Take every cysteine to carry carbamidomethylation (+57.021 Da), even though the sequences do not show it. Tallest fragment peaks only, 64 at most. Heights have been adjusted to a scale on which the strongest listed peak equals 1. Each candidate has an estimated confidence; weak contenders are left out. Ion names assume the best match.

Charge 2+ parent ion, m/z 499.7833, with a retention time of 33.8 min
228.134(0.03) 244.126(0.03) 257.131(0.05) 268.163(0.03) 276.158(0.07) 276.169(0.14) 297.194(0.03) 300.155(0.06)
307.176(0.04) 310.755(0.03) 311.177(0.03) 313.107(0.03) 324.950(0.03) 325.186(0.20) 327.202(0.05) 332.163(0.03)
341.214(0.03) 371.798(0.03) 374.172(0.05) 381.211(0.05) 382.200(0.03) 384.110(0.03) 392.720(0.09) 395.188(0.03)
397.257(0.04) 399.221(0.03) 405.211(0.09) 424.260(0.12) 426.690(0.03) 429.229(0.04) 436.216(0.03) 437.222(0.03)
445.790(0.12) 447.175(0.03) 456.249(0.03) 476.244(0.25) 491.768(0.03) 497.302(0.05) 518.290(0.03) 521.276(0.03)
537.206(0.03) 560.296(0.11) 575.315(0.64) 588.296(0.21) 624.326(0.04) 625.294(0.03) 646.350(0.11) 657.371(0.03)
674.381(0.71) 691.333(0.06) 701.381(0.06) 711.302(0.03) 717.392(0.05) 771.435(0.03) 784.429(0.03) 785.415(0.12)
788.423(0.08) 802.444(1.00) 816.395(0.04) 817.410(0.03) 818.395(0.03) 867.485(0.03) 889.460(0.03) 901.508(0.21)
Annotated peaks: y7 at 802.44, y6 at 674.38, y5 at 575.32, y4 at 476.24, y8 at 901.51, b3 at 325.19, y2 at 276.17, y7-NH3 at 785.42, b4 at 424.26, y3 at 405.21, y7-H2O 2+ at 392.72, int(VAE) at 300.16, int(VQV) at 327.20, b3-H2O at 307.18, int(VQ) at 228.13, int(VVAE) at 399.22, a3 at 297.19, y7-H2O at 784.43
Peptide candidates:
1. PVQVVAETR, probability 99%
Elemental formula: C43H75N13O14 | Monoisotopic mass: 997.5556 Da | Bonds covered: 7 of 8 | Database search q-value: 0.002 | Organism: Caulobacter vibrioides

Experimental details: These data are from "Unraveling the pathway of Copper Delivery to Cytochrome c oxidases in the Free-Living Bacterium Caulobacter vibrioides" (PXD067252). The sample analysed here came from Caulobacter vibrioides NA1000. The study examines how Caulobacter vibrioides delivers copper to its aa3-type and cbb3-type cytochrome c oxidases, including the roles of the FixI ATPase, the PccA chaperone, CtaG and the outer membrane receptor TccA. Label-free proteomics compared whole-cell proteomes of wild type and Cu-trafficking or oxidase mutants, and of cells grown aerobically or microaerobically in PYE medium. Sample conditions: strain: NA1000; material: whole cells. Digested with trypsin. The data come from timsTOF Pro.